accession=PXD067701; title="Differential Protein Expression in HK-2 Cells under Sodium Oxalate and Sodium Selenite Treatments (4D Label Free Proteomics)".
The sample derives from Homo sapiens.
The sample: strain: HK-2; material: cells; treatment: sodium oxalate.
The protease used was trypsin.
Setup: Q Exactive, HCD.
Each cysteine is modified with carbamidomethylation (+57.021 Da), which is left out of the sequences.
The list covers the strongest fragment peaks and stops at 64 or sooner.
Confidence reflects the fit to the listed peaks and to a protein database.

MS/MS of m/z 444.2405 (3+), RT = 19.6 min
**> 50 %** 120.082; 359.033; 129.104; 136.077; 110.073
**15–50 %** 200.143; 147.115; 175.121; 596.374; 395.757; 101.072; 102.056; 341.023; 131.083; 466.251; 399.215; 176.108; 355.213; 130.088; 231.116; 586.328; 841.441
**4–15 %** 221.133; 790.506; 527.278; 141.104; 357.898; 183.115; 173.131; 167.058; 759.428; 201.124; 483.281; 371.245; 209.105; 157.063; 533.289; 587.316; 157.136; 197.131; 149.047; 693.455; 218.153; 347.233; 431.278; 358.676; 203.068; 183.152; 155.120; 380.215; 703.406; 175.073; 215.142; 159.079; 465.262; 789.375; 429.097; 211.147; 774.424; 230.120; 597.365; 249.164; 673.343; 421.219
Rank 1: FTQLSNLQSHR
Estimated confidence: about even, 60%
Measured neutral mass: 1329.700 Da
Peak identities: 175.121: y(1), 399.215: y(3), 527.278: y(4), 841.441: y(7), 421.219: y(7)^2, 533.289: y(9)-NH3^2, 231.116: b(2)-H2O, 673.343: b(6)-H2O, 221.133: a(2), 101.072: Imm-Q, 110.073: Imm-H, 120.082: Imm-F